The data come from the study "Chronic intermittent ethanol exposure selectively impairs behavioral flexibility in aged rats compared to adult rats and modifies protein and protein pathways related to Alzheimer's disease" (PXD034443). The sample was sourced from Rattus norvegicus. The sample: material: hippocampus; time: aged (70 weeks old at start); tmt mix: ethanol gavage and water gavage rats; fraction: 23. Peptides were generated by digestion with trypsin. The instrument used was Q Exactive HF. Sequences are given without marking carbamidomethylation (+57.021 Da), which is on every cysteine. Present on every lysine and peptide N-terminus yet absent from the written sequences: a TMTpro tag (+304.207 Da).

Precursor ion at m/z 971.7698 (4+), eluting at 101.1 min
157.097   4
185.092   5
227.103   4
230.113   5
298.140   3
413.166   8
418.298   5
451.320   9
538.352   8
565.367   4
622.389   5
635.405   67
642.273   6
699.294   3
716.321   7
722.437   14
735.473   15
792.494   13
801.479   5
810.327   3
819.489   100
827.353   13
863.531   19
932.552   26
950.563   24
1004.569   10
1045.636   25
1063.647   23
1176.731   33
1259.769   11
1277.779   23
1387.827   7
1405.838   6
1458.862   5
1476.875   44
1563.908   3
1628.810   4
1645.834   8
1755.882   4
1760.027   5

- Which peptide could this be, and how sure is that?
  {"LFGLGASLLTQASTLM(ox)SVQPEADTQGQPSPSK": 0.99}

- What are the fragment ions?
  157.097: internal PS-CO | 185.092: internal PS | 227.103: internal PE | 230.113: internal TQ | 298.140: internal PEA | 413.166: internal PEAD | 418.298: b1 | 451.320: y1 | 538.352: y2 | 565.367: b2 | 622.389: b3 | 635.405: y3 | 642.273: internal PEADTQ | 722.437: y4 | 735.473: b4 | 792.494: b5 | 801.479: y5-H2O | 819.489: y5 | 863.531: b6 | 932.552: b7-H2O | 950.563: b7 | 1004.569: y7 | 1045.636: b8-H2O | 1063.647: b8 | 1176.731: b9 | 1259.769: b10-H2O | 1277.779: b10 | 1387.827: b11-H2O | 1405.838: b11 | 1458.862: b12-H2O | 1476.875: b12 | 1563.908: b13 | 1628.810: y13-NH3 | 1645.834: y13 | 1755.882: y14-H2O | 1760.027: b15-H2O

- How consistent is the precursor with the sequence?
  The error is -0.9 ppm relative to the theoretical m/z of 971.7706.

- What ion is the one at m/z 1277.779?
  m/z 1277.779 is labelled b10, which refers to the first 10 residues (LFGLGASLLT), charge 1+.

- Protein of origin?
  Protein bassoon (Bsn, O88778), residues 347 to 378.